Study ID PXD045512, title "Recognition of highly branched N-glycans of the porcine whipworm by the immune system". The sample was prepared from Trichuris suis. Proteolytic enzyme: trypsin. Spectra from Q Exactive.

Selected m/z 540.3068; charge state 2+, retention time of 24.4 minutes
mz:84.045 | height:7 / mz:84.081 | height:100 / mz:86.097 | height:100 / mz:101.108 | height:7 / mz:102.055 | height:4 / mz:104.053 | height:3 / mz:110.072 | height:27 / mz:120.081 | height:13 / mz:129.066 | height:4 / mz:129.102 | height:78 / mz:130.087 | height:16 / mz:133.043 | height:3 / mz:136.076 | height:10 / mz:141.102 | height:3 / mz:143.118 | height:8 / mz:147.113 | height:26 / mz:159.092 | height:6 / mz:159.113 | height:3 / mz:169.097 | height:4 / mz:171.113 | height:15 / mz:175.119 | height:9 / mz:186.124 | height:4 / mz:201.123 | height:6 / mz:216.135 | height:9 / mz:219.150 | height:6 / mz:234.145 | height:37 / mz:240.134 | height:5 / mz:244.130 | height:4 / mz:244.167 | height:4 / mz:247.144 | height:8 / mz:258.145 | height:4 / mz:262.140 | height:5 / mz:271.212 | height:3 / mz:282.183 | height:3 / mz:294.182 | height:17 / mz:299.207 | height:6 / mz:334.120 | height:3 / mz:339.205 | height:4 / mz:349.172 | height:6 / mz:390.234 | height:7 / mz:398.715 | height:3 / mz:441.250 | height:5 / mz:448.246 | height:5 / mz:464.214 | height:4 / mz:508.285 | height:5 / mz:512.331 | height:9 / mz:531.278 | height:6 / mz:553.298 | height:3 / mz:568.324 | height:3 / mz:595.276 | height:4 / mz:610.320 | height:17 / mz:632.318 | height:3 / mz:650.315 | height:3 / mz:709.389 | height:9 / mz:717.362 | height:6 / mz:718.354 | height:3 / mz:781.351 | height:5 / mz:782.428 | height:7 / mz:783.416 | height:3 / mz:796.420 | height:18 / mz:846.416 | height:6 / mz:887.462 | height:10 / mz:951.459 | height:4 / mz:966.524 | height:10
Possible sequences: {"IGLSVGYKDK": "99%"}
Monoisotopic mass: 1078.6023 Da | Mass error: -3.0 ppm | Matched intensity: 61% | Bond coverage: 9 of 9 | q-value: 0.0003 | Protein: Glutamate dehydrogenase (M514_20725, A0A085NCA9) | Location: 175-184 | Taxon: Trichuris suis | Observed mass: 1078.599 Da
Annotated peaks: 86.097 [Imm-L/I], 84.081 [Imm-K-17], 129.102 [y1-18], 147.113 [y1], 796.420 [y7], 610.320 [y5], 130.087 [y1-17], 171.113 [b2], 136.076 [Imm-Y], 966.524 [y9], 709.389 [y6], 143.118 [a2], 390.234 [y3], 101.108 [Imm-K], 262.140 [y2], 240.134 [int GLS-18], 258.145 [int GLS], 244.130 [y2-18], 464.214 [int GYKD], 398.715 [y7^2+], 553.298 [y4]
Further peaks fit a co-eluting peptide: KGIWM[Oxidation]VDSK/2 at m/z 540.28, with 186.124 [b2], 234.145 [y2], 299.207 [b3], 349.172 [y3], 595.276 [y5], 632.318 [b5], 781.351 [y6], 846.416 [b7], 951.459 [y8]